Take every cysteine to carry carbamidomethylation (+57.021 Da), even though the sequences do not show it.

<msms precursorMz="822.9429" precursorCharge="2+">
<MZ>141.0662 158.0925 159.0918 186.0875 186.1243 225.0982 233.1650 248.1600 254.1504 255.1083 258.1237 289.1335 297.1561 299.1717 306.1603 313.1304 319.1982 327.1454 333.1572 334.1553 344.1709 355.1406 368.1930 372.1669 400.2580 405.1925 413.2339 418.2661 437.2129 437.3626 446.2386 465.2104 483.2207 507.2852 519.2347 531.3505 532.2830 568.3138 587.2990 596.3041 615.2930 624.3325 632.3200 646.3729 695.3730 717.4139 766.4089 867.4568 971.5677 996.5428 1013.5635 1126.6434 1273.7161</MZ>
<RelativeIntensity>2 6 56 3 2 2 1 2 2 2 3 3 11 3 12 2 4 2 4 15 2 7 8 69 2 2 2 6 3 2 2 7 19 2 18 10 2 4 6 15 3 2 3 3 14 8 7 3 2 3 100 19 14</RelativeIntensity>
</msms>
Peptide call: NAWFLPAQADIVATK
Confidence in the match: 99%
Modifications: none; Matched intensity: 84%; Bond coverage: 10 of 14; Protein: Amino acid transporter heavy chain SLC3A2 (Slc3a2, P10852); Stretches of unproven order: N1-A2, P6-Q8, T14-K15
Fragment ions: 1013.5635 y10, 372.1669 b3, 159.0918 W immonium, 483.2207 int(PAQAD), 1126.6434 y11, 519.2347 b4, 334.1553 int(WF), 596.3041 int(PAQADI), 1273.7161 y12, 306.1603 int(WF-CO), 297.1561 int(PAQ), 531.3505 y5, 368.1930 int(PAQA), 717.4139 y7, 355.1406 b3-NH3, 418.2661 y4, 158.0925 a2, 319.1982 y3, 186.0875 b2, 632.3200 b5, 615.2930 b5-NH3, 996.5428 y10-NH3, 258.1237 int(AW), 646.3729 y6, 344.1709 a3, 507.2852 y10(2+), 248.1600 y2, 400.2580 y4-H2O, 405.1925 int(AWF)

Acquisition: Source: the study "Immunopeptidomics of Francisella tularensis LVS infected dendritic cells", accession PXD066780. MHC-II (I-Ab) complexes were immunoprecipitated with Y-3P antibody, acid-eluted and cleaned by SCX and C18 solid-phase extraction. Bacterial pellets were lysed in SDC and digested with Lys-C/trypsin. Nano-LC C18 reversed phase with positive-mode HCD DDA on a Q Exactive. These peptides were analyzed without prior protease digestion. The experiment used Q Exactive as its mass spectrometer.